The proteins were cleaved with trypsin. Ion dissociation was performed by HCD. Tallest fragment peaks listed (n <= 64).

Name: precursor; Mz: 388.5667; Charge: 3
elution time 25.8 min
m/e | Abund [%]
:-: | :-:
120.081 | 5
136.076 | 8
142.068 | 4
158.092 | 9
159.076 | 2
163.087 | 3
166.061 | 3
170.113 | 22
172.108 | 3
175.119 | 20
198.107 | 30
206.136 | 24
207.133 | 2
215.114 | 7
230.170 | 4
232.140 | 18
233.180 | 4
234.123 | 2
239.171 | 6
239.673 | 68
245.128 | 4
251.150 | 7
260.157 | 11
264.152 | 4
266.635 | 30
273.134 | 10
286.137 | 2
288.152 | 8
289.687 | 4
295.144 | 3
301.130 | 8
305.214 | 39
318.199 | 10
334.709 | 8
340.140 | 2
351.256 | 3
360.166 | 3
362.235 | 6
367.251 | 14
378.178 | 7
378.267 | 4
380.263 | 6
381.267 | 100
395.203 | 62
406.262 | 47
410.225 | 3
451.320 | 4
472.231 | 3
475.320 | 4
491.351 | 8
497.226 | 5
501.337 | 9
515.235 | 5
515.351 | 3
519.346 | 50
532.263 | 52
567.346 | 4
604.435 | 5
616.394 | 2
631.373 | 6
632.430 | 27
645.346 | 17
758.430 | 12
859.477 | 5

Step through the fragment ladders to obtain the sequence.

Since the precursor at m/z 388.5667 has charge 3+, its neutral mass is 1162.678 Da.

y ions, from the C-terminus, starting at water plus a proton (19.018):
y1 175.119: +156.101 = R
y2 232.140: +57.021 = G
y3 395.203: +163.063 = Y
y4 532.263: +137.060 = H
y5 645.346: +113.083 = L/I
y6 758.430: +113.084 = L/I
MH+ - last y ion: 405.26 = T with the terminal +304.21

The b ions, taken from the N-terminus, build up from a proton (1.007):
b1 406.262: +405.255 = T with the terminal +304.21
b2 519.346: +113.084 = L/I
b3 632.430: +113.084 = L/I

The matching sequence is (+304.21)-TLLHYGR, which has a calculated mass of 1162.678 Da. The mass differences alone cannot distinguish L from I.

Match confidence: confident
Peak assignments:
136.076 → imm Y
158.092 → y1-NH3+
175.119 → y1+
198.107 → y3++
215.114 → y2-NH3+
232.140 → y2+
251.150 → internal-LH
266.635 → y4++
273.134 → internal-HY-CO
301.130 → internal-HY
305.214 → tag ion
378.178 → y3-NH3+
378.267 → a1+
395.203 → y3+
406.262 → b1+
491.351 → a2+
501.337 → b2-H2O+
515.235 → y4-NH3+
519.346 → b2+
532.263 → y4+
604.435 → a3+
632.430 → b3+
645.346 → y5+
758.430 → y6+